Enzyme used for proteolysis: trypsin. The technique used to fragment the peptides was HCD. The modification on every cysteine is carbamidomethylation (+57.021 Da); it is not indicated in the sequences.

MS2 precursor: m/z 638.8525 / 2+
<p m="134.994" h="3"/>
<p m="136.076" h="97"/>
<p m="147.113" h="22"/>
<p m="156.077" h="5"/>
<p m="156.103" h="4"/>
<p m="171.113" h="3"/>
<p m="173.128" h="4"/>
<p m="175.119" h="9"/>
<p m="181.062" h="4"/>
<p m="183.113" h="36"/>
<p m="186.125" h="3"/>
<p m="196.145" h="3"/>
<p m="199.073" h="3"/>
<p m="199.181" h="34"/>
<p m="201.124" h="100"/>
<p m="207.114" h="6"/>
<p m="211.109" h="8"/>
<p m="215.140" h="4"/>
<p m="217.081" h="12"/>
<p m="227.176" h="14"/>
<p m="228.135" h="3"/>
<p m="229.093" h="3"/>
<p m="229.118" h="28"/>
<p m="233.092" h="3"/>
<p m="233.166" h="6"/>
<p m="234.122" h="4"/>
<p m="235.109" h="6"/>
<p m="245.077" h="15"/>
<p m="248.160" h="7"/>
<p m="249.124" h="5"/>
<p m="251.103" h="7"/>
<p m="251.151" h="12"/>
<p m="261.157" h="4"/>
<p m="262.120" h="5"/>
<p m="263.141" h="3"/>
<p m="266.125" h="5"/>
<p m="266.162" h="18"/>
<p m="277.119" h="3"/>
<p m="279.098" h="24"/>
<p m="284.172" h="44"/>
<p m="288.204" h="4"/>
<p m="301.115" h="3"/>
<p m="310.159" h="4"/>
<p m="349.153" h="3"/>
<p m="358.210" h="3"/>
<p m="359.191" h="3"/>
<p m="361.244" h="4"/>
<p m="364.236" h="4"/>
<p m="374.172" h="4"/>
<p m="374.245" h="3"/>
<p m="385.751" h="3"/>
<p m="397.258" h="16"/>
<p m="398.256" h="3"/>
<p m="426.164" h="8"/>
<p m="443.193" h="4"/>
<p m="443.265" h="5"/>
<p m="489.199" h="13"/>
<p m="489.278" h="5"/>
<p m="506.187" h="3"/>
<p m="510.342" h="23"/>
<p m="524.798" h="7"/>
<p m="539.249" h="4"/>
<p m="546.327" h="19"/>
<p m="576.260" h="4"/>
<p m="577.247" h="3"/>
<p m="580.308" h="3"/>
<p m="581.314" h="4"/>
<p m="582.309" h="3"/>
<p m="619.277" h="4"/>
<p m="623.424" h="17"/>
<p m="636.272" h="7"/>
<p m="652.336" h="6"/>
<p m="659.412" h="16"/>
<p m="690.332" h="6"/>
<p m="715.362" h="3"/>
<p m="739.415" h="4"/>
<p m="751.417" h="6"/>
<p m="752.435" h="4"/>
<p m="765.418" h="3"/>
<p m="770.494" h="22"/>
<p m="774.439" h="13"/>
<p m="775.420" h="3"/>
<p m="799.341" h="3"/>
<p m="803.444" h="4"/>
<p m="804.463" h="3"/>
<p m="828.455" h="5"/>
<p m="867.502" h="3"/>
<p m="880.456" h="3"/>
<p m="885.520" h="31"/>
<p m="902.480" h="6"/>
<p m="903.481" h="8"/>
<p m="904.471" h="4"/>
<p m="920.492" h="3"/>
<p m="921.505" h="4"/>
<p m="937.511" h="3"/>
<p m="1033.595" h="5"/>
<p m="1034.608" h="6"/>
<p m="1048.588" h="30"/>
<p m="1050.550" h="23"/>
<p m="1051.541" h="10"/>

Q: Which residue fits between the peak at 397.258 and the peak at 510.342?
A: Observed difference: 113.084. Matching residue: leucine or isoleucine (L/I). Residue mass: 113.084.

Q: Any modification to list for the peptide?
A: No, nothing to report.

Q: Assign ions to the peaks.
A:
| m/z | ion |
|---|---|
| 136.076 | imm. Y |
| 147.113 | y1 |
| 201.124 | a2 |
| 211.109 | b2-H2O |
| 229.118 | b2 |
| 251.103 | internal YD-CO |
| 251.151 | internal LH |
| 263.141 | internal VY |
| 266.162 | y2-H2O |
| 279.098 | internal YD |
| 284.172 | y2 |
| 364.236 | internal LLH |
| 374.172 | b3-H2O |
| 385.751 | y6++ |
| 397.258 | y3 |
| 426.164 | internal YDF |
| 443.265 | y7++ |
| 489.199 | b4-H2O |
| 510.342 | y4 |
| 524.798 | y8++ |
| 539.249 | internal YDFI |
| 623.424 | y5 |
| 636.272 | b5-H2O |
| 770.494 | y6 |
| 867.502 | y7-H2O |
| 880.456 | b7 |
| 885.520 | y7 |
| 1048.588 | y8 |

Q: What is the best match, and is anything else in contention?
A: {"EVYDFILLHK": "99%"}
Further peaks fit a co-eluting peptide: IIFEANDILTK [z=2] - b2 227.176, y2 248.160, y3 361.244, b3 374.245, y7 774.439, y8 903.481, y9 1050.550